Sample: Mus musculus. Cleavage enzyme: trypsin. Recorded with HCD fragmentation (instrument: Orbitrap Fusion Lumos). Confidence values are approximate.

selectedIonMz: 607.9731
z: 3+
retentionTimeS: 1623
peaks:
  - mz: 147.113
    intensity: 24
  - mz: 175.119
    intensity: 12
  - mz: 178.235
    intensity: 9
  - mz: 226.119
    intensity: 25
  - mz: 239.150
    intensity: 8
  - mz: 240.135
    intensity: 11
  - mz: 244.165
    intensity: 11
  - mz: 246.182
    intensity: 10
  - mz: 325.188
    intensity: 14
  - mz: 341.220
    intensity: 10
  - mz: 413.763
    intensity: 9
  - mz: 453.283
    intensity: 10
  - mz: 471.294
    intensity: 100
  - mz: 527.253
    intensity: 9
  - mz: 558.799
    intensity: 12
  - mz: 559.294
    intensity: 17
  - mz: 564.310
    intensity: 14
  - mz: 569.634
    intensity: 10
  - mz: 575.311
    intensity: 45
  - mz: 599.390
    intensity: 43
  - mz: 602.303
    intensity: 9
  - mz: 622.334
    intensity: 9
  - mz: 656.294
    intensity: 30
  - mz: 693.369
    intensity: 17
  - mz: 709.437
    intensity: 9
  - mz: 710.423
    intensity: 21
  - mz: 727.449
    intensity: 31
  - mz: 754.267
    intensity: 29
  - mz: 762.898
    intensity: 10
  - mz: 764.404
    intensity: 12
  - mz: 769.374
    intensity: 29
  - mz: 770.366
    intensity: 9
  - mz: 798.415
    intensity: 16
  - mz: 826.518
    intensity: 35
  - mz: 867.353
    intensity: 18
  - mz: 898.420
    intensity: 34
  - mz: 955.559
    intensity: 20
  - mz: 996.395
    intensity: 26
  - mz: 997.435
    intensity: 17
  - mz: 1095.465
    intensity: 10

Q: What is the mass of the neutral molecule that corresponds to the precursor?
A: Neutral mass: 1820.897 Da; formula: (m/z − 1.00728) × 3.

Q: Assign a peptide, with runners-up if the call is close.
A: KAES[+79.9663]EELEVQKPQVK
Conf.: secure, 99%

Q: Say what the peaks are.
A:
mz,ion
147.113,y1
226.119,int PQ
246.182,y2
325.188,int PQV
413.763,y7²⁺
453.283,y4-H2O
471.294,y4
527.253,b5-H3PO4
575.311,parent-H3PO4³⁺
599.390,y5
602.303,parent-NH3³⁺
656.294,b6-H3PO4
710.423,y6-NH3
727.449,y6
754.267,b6
762.898,y13-H3PO4²⁺
769.374,b7-H3PO4
798.415,y14-H3PO4²⁺
826.518,y7
867.353,b7
898.420,b8-H3PO4
955.559,y8
996.395,b8
1095.465,b9

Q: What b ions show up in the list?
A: b6, b7, b8 and b9.

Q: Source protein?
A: SRC kinase signaling inhibitor 1 (Srcin1, Q9QWI6), residues 1107 to 1121.

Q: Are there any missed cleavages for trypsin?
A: Missed cleavages: 1; C-terminal to K1.